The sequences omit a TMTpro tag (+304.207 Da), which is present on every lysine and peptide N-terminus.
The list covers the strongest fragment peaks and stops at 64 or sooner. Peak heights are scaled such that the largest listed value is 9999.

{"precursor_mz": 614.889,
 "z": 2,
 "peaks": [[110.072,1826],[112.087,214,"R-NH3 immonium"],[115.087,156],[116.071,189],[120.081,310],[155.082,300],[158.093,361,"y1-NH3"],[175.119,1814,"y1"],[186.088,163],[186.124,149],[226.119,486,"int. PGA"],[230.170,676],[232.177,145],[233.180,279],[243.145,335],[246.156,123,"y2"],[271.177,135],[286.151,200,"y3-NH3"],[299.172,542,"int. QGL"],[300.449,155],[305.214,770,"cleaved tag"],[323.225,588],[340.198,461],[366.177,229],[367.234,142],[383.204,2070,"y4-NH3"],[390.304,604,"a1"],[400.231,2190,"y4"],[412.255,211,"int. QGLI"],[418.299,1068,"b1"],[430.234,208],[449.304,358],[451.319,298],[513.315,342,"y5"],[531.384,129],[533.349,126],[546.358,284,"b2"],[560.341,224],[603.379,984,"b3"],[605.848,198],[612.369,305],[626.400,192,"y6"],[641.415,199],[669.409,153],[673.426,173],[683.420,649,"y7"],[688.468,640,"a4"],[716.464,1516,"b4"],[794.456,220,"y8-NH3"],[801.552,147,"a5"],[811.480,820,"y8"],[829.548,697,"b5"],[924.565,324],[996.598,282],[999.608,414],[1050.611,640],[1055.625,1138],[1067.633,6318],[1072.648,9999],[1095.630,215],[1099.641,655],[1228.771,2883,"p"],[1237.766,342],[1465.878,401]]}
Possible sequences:
* LQGLIPGAR [99%]
Elemental formula: C49[13C]7H98N14[15N]2O14
Calculated monoisotopic mass: 1227.7624 Da
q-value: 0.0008
From protein: Tenascin-X (TNXB, P22105)
Residues: 3812-3820
Measured neutral mass: 1227.763 Da
Order not shown by the fragments: P6-G7

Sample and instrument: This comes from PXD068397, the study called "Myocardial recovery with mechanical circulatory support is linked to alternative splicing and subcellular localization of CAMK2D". Species sampled: Homo sapiens. Proteolysis: trypsin. What were the spectra measured on? Q Exactive HF-X. These are deconvoluted peaks, so an ion of higher charge, the precursor included, can appear at its 1+ m/z.